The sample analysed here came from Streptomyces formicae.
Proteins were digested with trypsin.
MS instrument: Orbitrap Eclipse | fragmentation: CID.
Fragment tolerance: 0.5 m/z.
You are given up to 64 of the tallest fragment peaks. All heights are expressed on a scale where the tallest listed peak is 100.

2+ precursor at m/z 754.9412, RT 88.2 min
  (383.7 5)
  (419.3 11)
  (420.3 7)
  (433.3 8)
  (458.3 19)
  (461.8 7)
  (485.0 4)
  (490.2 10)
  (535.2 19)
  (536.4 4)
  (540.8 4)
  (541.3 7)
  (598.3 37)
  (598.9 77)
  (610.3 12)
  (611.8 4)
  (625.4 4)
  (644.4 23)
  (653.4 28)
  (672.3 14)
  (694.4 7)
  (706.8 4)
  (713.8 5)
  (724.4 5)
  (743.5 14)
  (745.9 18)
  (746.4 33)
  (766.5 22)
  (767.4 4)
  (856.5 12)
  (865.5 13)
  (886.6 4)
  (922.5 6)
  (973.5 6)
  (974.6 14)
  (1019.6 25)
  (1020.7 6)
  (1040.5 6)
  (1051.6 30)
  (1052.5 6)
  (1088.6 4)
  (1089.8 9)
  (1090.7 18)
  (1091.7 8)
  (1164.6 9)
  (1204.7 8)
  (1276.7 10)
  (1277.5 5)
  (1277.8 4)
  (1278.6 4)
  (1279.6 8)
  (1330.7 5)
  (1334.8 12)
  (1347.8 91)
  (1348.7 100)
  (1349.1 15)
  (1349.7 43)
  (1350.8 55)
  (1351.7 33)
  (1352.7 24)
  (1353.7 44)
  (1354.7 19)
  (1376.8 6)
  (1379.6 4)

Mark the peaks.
[(458.3, "y4"), (644.4, "y6 +GE"), (743.5, "y7 +V"), (856.5, "y8 +I"), (1019.6, "y9 +Y"), (1090.7, "y10 +A"), (419.3, "b1 +(tmtpro)-N"), (490.2, "b2 +A"), (653.4, "b3 +Y"), (766.5, "b4 +I"), (865.5, "b5 +V"), (922.5, "b6 +G"), (1051.6, "b7 +E"), (1164.6, "b8 +L"), (1277.8, "b9 +L"), (1334.8, "b10 +G"), (625.4, "a3"), (746.4, "p-18^2"), (767.4, "b4 13C"), (1020.7, "y9 13C"), (1052.5, "b7 13C"), (1091.7, "y10 13C")]

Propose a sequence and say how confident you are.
{"(tmtpro)-NAYIVGELLGR": "confident"}

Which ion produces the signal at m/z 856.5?
m/z 856.5 is identified as y8, representing the last 8 residues (IVGELLGR), charge 1+.